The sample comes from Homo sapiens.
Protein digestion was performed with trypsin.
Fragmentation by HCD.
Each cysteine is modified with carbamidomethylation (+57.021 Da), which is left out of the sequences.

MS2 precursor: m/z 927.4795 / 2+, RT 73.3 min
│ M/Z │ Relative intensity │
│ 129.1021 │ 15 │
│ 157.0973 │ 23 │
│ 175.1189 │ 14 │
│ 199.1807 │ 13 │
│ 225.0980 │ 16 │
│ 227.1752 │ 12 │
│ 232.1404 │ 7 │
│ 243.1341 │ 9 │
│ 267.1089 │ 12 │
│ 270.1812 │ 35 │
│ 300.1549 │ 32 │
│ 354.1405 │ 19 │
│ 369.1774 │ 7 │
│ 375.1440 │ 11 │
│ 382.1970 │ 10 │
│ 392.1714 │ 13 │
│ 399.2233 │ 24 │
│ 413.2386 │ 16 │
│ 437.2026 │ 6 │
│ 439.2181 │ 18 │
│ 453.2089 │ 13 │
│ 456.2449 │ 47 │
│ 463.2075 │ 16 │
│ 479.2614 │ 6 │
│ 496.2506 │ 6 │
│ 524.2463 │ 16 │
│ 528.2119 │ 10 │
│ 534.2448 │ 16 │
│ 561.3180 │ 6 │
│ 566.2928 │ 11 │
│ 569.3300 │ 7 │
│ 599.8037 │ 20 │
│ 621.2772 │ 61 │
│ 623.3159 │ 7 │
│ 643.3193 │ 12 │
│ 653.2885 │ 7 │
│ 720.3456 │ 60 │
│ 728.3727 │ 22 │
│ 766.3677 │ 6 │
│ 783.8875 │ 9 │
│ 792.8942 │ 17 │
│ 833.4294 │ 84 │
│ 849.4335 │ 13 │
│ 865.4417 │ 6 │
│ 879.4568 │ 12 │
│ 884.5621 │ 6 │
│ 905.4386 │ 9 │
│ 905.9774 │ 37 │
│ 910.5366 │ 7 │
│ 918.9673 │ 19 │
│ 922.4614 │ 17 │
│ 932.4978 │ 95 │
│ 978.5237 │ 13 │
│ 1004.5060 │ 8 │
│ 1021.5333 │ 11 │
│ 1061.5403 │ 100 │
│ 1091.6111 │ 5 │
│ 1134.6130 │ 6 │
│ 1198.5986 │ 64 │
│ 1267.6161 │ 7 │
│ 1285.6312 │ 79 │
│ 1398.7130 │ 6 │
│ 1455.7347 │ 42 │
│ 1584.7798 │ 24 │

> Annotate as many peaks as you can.
129.1021: a1
157.0973: b1
175.1189: y1
225.0980: internal SH
232.1404: y2
243.1341: internal IE
267.1089: internal HE
270.1812: b2
300.1549: internal IEG
354.1405: internal SHE
375.1440: y3-NH3
392.1714: y3
399.2233: b3
413.2386: internal IEGL
453.2089: internal SHEV
456.2449: b4
463.2075: y4
479.2614: internal HEVI
534.2448: y5
569.3300: b5
599.8037: y11(2+)
621.2772: y6
643.3193: y12(2+)
720.3456: y7
728.3727: y14(2+)
783.8875: y15-H2O(2+)
792.8942: y15(2+)
833.4294: y8
849.4335: y16(2+)
918.9673: parent-NH3(2+)
922.4614: b8
932.4978: y9
1021.5333: b9
1061.5403: y10
1134.6130: b10
1198.5986: y11
1267.6161: y12-H2O
1285.6312: y12
1398.7130: y13
1455.7347: y14
1584.7798: y15

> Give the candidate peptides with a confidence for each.
(+43.01)-LIEGLSHEVIVSAACGR (confidence 0.99)

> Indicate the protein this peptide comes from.
Protein RCC2 (RCC2, Q9P258), residues 195 to 211.

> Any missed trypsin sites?
Missed sites: 0.